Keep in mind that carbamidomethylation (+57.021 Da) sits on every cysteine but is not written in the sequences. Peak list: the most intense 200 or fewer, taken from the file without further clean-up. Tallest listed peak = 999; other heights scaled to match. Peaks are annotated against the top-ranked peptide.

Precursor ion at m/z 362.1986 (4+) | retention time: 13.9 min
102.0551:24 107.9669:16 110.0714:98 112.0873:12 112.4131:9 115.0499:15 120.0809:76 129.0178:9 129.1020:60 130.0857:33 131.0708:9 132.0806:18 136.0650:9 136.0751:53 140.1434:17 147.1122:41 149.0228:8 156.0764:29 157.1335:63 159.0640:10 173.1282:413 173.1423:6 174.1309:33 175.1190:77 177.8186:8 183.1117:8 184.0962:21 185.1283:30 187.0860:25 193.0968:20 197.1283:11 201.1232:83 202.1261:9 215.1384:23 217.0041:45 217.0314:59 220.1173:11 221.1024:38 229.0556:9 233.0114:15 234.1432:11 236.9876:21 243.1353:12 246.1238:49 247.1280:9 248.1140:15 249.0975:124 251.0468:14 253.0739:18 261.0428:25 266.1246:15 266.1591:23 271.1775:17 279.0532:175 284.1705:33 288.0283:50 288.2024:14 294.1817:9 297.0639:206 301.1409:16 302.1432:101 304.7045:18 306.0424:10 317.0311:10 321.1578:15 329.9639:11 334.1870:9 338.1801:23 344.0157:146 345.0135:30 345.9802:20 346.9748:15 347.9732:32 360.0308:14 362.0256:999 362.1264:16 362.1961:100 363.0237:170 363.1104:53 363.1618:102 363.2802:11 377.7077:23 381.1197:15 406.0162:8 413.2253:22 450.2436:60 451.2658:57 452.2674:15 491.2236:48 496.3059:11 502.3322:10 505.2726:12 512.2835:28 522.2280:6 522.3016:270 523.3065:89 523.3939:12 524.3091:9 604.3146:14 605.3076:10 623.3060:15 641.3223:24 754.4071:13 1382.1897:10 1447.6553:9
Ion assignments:
* 147.1122 = y1 +K
* 284.1705 = y2 +H
* 512.2835 = y3 +K(+100.02)
* 641.3223 = y4 +E
* 754.4071 = y5 +L
* 377.7077 = y5^2+
* 413.2253 = y6^2+ +A
* 266.1246 = b2 +QH
* 129.1020 = y1-18
* 130.0857 = y1-17
* 266.1591 = y2-18
* 248.1140 = b2-18
* 249.0975 = b2-17
* 491.2236 = b4-17
* 362.1961 = p^4+
* 102.0551 = imm E
* 110.0714 = imm H
Peptide: QHIELALEK(+100.02)HK, almost certain
Calculated monoisotopic mass: 1444.7674 Da
Share of listed intensity explained: 14%
Cleavages seen: 7 of 10
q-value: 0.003
Source protein: MICOS complex subunit Mic60 (Immt, Q8CAQ8)
Species: Mus musculus
Residues the ladder does not order: Q1-H2, I3-L5

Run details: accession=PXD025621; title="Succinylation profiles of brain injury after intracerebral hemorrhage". The sample material stems from Mus musculus. Conditions of this sample: strain: C57BL/6; material: brain tissue; treatment: sham (saline injection); time: 3 days after surgery; extract: succinyllysine-enriched peptides. Enzyme used for proteolysis: trypsin. Fragmentation by HCD; spectra measured on Q Exactive HF.